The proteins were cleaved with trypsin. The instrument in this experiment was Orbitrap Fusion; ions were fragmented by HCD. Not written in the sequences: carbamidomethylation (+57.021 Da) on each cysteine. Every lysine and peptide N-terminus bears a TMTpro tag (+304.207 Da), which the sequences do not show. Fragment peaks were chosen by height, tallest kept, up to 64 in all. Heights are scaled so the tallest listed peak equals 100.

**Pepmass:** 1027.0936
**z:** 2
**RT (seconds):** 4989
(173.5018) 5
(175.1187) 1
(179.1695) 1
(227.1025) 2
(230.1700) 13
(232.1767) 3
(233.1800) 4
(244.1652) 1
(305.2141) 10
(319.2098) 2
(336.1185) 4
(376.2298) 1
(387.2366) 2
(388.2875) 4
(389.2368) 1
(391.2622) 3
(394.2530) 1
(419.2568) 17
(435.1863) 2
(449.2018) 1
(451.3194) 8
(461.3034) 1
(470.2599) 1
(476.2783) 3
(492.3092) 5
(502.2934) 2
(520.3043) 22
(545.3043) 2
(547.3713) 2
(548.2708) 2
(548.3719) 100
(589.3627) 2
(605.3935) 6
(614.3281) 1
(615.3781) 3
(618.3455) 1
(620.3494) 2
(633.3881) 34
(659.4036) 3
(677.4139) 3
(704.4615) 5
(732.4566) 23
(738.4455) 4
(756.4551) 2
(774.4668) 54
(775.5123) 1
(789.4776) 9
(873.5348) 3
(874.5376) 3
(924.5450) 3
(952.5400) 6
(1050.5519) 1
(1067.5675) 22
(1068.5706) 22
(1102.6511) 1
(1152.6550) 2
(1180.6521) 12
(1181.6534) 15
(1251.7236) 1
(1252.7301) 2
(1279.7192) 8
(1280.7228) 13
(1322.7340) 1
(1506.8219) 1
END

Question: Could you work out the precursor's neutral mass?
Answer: The neutral mass is 2052.173 Da, from (m/z − 1.00728) × 2.

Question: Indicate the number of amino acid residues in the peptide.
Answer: 13 residues.

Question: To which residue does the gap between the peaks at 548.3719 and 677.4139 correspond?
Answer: Subtraction gives 129.0420, which matches the residue mass of glutamate (E) (129.0426).

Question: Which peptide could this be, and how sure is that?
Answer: NTLVGYDLVPEPK
Match confidence: 99%

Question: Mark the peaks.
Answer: 548.3719 [y2]; 774.4668 [y4]; 633.3881 [b3]; 732.4566 [b4]; 520.3043 [b2]; 1068.5706 [b7 iso1]; 1067.5675 [b7]; 419.2568 [b1]; 1181.6534 [b8 iso1]; 1180.6521 [b8]; 305.2141 [tag ion]; 789.4776 [b5]; 451.3194 [y1]; 1279.7192 [b9]; 605.3935 [a3]; 952.5400 [b6]; 704.4615 [a4]; 492.3092 [a2]; 336.1185 [int(GYD)]; 391.2622 [a1]; 615.3781 [b3-H2O]; 659.4036 [y3-H2O]; 677.4139 [y3]; 924.5450 [a6]; 874.5376 [y5 iso1]; 873.5348 [y5]; 1152.6550 [a8]; 1252.7301 [a9 iso1]; 227.1025 [int(PE)]; 435.1863 [int(VGYD)]; 502.2934 [b2-H2O]; 756.4551 [y4-H2O]; 1251.7236 [a9]; 449.2018 [int(GYDL)]